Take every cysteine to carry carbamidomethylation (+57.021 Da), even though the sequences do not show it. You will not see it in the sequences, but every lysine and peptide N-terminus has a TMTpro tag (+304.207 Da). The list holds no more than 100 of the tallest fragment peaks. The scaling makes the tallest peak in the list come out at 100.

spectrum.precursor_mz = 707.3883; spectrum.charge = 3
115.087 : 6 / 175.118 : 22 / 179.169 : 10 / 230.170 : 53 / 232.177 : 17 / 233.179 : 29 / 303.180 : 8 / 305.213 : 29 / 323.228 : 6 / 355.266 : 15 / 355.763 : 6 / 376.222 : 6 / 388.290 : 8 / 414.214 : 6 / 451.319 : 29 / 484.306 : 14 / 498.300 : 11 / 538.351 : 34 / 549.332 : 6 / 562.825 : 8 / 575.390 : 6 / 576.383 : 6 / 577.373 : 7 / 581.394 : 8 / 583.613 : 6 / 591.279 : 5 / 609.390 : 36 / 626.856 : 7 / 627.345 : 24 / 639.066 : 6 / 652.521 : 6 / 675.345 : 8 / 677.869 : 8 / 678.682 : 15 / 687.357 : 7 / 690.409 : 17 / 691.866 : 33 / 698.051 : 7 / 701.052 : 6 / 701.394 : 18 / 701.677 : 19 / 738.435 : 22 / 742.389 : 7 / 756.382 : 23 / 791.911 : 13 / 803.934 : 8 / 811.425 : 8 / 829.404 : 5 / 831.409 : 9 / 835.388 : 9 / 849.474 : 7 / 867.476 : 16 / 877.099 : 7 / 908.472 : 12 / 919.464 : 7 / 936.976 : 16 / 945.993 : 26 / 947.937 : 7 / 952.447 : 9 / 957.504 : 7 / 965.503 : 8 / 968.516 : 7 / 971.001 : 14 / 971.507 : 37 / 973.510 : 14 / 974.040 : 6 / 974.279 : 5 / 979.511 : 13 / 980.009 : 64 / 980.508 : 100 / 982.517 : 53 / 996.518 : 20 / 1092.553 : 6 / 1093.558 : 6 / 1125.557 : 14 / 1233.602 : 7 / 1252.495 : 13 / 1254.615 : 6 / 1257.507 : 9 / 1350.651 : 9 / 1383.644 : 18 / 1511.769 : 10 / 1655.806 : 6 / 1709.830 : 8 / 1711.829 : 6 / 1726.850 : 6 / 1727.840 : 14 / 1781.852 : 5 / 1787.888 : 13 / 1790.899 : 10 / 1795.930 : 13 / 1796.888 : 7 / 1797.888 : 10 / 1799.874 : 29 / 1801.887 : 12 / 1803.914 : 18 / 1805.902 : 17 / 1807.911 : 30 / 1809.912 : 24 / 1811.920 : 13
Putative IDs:
1) KEEEEEEASK, probability 0.99
PTMs: only the fixed ones
Share of listed intensity explained: 25%
Bonds covered: 9 of 9
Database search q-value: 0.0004
Species: Homo sapiens
Residues whose order the peaks leave open: none
Ions assigned:
m/z 451.319: y1
m/z 538.351: y2
m/z 609.390: y3
m/z 738.435: y4
m/z 867.476: y5
m/z 996.518: y6
m/z 1125.557: y7
m/z 1254.615: y8
m/z 1383.644: y9
m/z 498.300: b3(2+)
m/z 562.825: b4(2+)
m/z 627.345: b5(2+)
m/z 691.866: b6(2+)
m/z 1511.769: b7
m/z 756.382: b7(2+)
m/z 791.911: b8(2+)
m/z 849.474: y5-18
m/z 701.394: precursor-18(3+)
m/z 305.213: intact tag

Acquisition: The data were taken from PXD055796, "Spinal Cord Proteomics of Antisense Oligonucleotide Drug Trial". Source organism: Homo sapiens. Recorded for this sample: run type: fraction series; material: spinal cord tissue; extract: high-pH reversed-phase peptide fraction; fraction: 49. Proteins were digested with trypsin. Setup: Orbitrap Astral, HCD.